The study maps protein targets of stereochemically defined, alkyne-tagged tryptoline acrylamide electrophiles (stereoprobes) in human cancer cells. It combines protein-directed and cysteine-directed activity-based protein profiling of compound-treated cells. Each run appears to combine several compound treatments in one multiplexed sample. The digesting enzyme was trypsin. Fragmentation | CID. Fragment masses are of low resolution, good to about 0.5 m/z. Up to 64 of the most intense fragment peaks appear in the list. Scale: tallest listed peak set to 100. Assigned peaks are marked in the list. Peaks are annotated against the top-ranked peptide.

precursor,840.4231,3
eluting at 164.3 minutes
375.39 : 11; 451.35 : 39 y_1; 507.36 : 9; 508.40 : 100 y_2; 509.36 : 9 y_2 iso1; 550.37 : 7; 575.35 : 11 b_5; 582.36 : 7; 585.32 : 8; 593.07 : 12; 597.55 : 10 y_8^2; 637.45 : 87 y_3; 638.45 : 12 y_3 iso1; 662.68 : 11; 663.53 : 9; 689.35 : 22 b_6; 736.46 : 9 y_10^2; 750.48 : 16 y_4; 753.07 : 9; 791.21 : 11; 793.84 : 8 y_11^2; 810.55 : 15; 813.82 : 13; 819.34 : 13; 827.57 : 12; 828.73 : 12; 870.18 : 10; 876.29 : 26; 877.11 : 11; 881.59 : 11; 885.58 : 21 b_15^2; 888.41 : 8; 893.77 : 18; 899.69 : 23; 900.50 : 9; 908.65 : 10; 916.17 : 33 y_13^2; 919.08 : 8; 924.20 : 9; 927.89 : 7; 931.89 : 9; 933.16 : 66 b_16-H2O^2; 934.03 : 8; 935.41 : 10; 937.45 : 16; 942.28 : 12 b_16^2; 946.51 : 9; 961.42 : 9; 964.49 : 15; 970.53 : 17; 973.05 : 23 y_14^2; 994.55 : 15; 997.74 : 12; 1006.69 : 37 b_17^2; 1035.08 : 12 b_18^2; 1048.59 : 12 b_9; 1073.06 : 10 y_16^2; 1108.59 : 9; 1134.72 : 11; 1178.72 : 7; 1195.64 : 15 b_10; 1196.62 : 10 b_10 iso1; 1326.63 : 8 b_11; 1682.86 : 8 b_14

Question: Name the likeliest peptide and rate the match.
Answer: VFQAENPFDFMENISLEGK[+304.2071] (firm, 99%)